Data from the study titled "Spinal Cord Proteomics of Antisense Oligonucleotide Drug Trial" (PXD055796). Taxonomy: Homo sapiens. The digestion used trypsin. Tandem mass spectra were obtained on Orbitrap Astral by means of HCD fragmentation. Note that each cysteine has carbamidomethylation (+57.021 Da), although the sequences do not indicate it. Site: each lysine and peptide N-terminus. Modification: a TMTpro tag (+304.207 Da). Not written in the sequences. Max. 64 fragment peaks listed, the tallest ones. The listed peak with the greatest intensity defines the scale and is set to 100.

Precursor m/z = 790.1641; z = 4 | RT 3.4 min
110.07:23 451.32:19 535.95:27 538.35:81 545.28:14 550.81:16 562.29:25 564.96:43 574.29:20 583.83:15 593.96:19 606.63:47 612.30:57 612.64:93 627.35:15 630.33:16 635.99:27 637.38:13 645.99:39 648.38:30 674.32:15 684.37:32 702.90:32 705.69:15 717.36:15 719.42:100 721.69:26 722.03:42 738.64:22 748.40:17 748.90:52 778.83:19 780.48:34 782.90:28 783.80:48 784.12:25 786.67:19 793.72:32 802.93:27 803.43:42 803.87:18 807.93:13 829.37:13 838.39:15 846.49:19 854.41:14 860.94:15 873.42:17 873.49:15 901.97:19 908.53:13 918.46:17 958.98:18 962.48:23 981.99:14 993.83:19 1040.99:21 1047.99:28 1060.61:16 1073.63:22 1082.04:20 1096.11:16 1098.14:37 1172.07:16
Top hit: KANDESNEHSDVIDSQELSK
How sure: very high, 99%
Close rivals: none
Monoisotopic mass: 3156.6357 Da; Share of listed intensity explained: 32%; From protein: Osteopontin (SPP1, P10451); Species: Homo sapiens; Observed mass: 3156.627 Da
What each peak is: imm. H (110.07), y1 (451.32), y2 (538.35), b9^3+ (545.28), b10^3+ (574.29), b5^2+ (583.83), b11^3+ (612.64), b6^2+ (627.35), b7^2+ (684.37), b14^3+ (721.69), b14^3+ 13C (722.03), b8^2+ (748.90), y4 (780.48), b10^2+ (860.94), y5 (908.53), b11^2+ (918.46), b12-H2O^2+ (958.98), b14^2+ (1082.04)